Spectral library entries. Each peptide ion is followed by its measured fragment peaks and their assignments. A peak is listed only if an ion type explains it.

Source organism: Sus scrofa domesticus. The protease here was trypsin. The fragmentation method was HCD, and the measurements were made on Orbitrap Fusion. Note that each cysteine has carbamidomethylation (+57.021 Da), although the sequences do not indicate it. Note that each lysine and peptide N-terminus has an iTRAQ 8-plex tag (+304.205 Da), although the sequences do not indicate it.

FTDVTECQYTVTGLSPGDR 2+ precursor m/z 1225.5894
- 175.119/64 = y1+
- 424.280/24 = a1+
- 427.194/30 = y4-NH3+
- 444.220/41 = y4+
- 452.276/74 = b1+
- 531.251/25 = y5+
- 535.317/10 = b2-H2O+
- 553.327/13 = b2+
- 668.352/100 = b3+
- 701.359/17 = y7+
- 739.430/10 = a4+
- 767.417/21 = b4+
- 802.403/32 = y8+
- 850.457/7 = b5-H2O+
- 868.473/7 = b5+
- 901.474/17 = y9+
- 997.525/16 = b6+
- 1002.528/19 = y10+
- 1157.557/7 = b7+
- 1165.587/16 = y11+
- 1216.602/7 = parent-H2O++
- 1285.620/10 = b8+
- 1453.658/16 = y13+
- 1582.730/8 = y14+
- 1683.751/16 = y15+
- 1782.835/10 = y16+
- 1998.916/7 = y18+
ID confidence: firm

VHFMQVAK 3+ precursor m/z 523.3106
- 110.072/68 = immonium H
- 260.106/6 = internal-MQ
- 271.172/91 = b2++
- 344.706/60 = b3++
- 404.277/100 = b1+
- 410.226/13 = b4++
- 451.314/78 = y1+
- 474.255/12 = b5++
- 513.343/13 = a2+
- 541.336/50 = b2+
- 621.421/13 = y3+
- 660.411/6 = a3+
- 688.403/10 = b3+
- 732.454/6 = y4-NH3+
- 749.479/9 = y4+
- 819.444/10 = b4+
ID confidence: firm

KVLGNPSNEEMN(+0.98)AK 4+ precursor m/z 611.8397
- 226.082/5 = internal-NE-H2O
- 244.093/7 = internal-NE
- 247.075/5 = internal-MN(+0.98)
- 299.135/7 = internal-NPS
- 305.207/13 = tag ion
- 369.255/32 = b1++
- 418.789/39 = b2++
- 428.177/7 = internal-PSNE
- 451.313/52 = y1+
- 475.331/25 = b3++
- 503.842/17 = b4++
- 522.350/32 = y2+
- 560.864/100 = b5++
- 609.389/8 = b6++
- 637.378/50 = y3+
- 643.902/16 = b7-H2O++
- 652.906/12 = b7++
- 700.923/6 = b8-H2O++
- 701.421/8 = b8-NH3++
- 709.928/24 = b8++
- 737.502/9 = b1+
- 768.418/17 = y4+
- 774.451/17 = b9++
- 830.459/4 = b10-NH3++
- 836.578/5 = b2+
- 838.971/10 = b10++
- 1120.723/10 = b5+
ID confidence: firm

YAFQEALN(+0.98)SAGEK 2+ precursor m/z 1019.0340
- 136.076/7 = immonium Y
- 440.276/9 = a1+
- 451.312/39 = y1+
- 468.271/43 = b1+
- 539.308/26 = b2+
- 563.329/14 = y2-NH3+
- 637.380/7 = y3+
- 658.378/8 = a3+
- 667.360/100 = y10-H2O++
- 686.373/13 = b3+
- 795.448/24 = y5+
- 814.439/12 = b4+
- 910.473/17 = y6+
- 943.477/17 = b5+
- 1014.511/16 = b6+
- 1127.594/8 = b7+
- 1242.639/7 = b8+
ID confidence: firm

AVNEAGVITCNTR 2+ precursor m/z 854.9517
- 133.043/21 = immonium C(cam)
- 175.120/48 = y1+
- 376.244/100 = b1+
- 475.315/28 = b2+
- 651.294/18 = y5+
- 718.398/17 = b4+
- 846.452/21 = b6+
- 920.467/19 = y8+
- 945.525/15 = b7+
- 991.507/19 = y9+
- 1234.594/35 = y11+
- 1333.669/26 = y12+
ID confidence: firm